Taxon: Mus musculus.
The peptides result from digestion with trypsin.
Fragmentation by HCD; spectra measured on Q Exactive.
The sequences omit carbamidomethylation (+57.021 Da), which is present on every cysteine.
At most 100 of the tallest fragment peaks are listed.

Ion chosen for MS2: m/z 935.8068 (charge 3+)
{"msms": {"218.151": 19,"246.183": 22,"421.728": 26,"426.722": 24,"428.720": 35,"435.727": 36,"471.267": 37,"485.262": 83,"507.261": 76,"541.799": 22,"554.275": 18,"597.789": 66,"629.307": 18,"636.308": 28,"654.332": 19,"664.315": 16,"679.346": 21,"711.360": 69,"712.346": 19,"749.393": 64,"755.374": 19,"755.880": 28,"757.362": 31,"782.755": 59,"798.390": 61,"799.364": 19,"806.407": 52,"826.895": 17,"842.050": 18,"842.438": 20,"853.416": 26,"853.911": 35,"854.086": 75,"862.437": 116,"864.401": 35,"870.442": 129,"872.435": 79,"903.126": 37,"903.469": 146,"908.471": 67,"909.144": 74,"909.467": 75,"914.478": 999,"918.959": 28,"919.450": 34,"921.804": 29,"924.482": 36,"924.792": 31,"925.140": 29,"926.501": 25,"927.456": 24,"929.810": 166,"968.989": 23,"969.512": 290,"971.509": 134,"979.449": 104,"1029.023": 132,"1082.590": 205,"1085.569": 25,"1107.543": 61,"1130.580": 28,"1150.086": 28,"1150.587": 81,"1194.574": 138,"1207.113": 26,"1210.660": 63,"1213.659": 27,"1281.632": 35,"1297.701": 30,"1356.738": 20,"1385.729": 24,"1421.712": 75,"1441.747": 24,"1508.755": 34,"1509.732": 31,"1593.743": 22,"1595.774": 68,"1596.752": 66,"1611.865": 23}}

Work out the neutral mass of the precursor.
The calculation (m/z − 1.00728) × 3 returns 2804.399 Da.

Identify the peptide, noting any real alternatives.
GTGREQQIVIQSSGGLSKDDIENM(ox)VK
Match confidence: near certain, 99%

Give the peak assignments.
246.183	y2+
426.722	b8-H2O++
435.727	b8++
485.262	b9++
507.261	y4+
541.799	b10++
554.275	y9++
597.789	y10++
629.307	b6+
636.308	y5+
654.332	y11++
711.360	y13++
749.393	y6+
757.362	b7+
798.390	y15++
853.416	b8-NH3+
853.911	y16-NH3++
864.401	y7+
870.442	b8+
914.478	prec-CH4SO+++
918.959	y17++
929.810	prec-H2O+++
969.512	b9+
971.509	b19++
979.449	y8+
1029.023	b20++
1082.590	b10+
1085.569	b21++
1107.543	y9+
1130.580	y10-CH4SO+
1150.086	b22++
1194.574	y10+
1207.113	b23++
1210.660	b11+
1297.701	b12+
1421.712	y13+
1441.747	b14+
1508.755	y14+
1595.774	y15+
1611.865	b16+

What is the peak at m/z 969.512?
Ion b9+ is the peak at m/z 969.512: the first 9 residues (GTGREQQIV), charge 1+.

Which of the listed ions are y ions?
y2, y4, y5, y6, y7, y8, y9, y10, y11, y13, y14, y15 and y17.

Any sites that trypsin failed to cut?
Missed cleavages: 2; C-terminal to R4 and K18.

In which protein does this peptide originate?
Stress-70 protein, mitochondrial (Hspa9, P38647), residues 538 to 563.